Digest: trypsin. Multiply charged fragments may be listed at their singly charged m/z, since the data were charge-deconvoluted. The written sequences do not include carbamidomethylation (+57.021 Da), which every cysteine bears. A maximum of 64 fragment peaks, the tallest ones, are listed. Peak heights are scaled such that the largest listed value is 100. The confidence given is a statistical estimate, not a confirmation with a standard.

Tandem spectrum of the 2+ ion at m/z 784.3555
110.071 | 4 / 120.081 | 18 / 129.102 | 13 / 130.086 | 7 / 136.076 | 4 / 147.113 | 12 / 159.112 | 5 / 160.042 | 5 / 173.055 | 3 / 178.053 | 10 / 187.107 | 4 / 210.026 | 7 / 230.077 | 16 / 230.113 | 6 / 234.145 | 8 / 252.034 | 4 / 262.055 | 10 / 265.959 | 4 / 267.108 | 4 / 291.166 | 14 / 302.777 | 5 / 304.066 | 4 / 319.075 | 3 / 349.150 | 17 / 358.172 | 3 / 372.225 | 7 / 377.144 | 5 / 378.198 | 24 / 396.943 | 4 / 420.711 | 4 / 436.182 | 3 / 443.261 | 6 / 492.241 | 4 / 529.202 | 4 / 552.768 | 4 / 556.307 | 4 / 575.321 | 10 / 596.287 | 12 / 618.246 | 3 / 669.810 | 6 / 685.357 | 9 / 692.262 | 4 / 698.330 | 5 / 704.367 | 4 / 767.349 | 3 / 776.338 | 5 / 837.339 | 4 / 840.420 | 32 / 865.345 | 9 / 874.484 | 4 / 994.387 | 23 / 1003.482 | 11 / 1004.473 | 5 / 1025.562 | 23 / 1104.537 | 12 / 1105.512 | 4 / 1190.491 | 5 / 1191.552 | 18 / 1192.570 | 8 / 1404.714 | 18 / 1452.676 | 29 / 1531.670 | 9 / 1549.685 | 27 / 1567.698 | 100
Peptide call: N[Deamidated]GGFSTYHEPVSGSK (confident, 99%)
Modified residues: deamidation on N1
Elemental formula: C68H98N18O25
Calculated mass: 1566.6951 Da
Mass error: +0.9 ppm
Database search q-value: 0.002
Measured neutral mass: 1566.696 Da
Order not shown by the fragments: P10-V11
Peak assignments:
110.071 → H immonium
120.081 → F immonium
129.102 → y1-H2O
130.086 → y1-NH3
136.076 → Y immonium
147.113 → y1
159.112 → VS-CO internal
173.055 → b2
187.107 → VS internal
230.077 → b3
234.145 → y2
267.108 → HE internal
291.166 → y3
349.150 → a4
377.144 → b4
378.198 → y4
420.711 → y8^2+
552.768 → y10^2+
556.307 → y6-H2O
596.287 → y11^2+
669.810 → y12^2+
685.357 → y7-H2O
698.330 → y13^2+
840.420 → y8
865.345 → b8
994.387 → b9
1003.482 → y9
1104.537 → y10
1191.552 → y11
1452.676 → y14
1567.698 → parent